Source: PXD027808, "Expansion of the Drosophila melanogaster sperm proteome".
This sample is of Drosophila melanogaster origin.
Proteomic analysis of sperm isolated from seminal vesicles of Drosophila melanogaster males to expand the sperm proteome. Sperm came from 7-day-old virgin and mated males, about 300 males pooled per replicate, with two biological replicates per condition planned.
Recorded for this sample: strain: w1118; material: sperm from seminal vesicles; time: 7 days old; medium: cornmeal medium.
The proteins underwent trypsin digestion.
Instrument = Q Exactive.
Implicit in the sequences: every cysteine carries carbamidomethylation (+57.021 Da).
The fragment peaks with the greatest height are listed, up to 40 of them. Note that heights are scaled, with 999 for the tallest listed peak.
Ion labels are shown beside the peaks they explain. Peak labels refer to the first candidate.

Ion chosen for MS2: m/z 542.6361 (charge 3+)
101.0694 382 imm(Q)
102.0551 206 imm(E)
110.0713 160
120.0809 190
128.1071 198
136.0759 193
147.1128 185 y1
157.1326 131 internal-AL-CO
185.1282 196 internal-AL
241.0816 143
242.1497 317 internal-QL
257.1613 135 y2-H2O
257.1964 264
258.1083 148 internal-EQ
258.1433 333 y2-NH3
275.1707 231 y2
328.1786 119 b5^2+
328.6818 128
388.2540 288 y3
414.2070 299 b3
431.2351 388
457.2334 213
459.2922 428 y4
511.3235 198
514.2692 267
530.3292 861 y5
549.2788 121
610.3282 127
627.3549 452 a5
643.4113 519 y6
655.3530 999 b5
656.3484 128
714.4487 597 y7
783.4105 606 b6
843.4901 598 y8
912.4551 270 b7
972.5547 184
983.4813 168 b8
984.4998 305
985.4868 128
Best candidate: REQQLQEALAAIQK
Assignment confidence: secure, 99%
Other possibilities: n/a
Modifications: none
Monoisotopic mass: 1624.8897 Da
Bond coverage: 10 of 13
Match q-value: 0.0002